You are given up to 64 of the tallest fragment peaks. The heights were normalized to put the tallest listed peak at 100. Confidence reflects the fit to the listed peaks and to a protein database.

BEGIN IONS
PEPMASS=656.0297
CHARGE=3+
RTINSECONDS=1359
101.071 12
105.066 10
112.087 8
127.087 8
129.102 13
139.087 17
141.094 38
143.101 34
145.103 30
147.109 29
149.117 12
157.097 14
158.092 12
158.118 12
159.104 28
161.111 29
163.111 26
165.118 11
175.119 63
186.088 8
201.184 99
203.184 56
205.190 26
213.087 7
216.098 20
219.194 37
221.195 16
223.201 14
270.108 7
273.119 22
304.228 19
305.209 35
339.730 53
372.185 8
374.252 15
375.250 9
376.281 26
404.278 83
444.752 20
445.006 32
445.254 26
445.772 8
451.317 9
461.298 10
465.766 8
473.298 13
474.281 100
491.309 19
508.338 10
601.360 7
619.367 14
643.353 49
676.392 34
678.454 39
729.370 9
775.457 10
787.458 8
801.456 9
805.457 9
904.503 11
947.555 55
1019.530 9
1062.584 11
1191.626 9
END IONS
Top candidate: [iTRAQ8plex]-VSQGVEDGPDAK[iTRAQ8plex]R, near certain, 99%
Calculated mass: 1965.0741 Da; Mass error: -3.5 ppm; Bonds covered: 10 of 12; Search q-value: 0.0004; Precursor neutral mass: 1965.067 Da
Ion assignments: Q immonium 101.071 | R-NH3 immonium 112.087 | y1-NH3 158.092 | y1 175.119 | internal-DGP 270.108 | internal-SQG 273.119 | whole tag 305.209 | y3++ 339.730 | internal-SQGV 372.185 | a1 376.281 | b1 404.278 | y5++ 445.772 | y6-NH3++ 465.766 | b2-H2O 473.298 | y6++ 474.281 | b2 491.309 | b3-H2O 601.360 | b3 619.367 | b4 676.392 | y3 678.454 | b5 775.457 | b6 904.503 | y6 947.555 | b7 1019.530 | y7 1062.584 | y8 1191.626

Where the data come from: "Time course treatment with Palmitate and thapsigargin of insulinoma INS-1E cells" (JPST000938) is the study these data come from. Sample organism: Rattus rattus. Conditions of this sample: material: INS-1E insulinoma cells; strain: INS-1E. Proteins were cut into peptides with trypsin. MS2 spectra: HCD, acquired on LTQ Orbitrap Velos.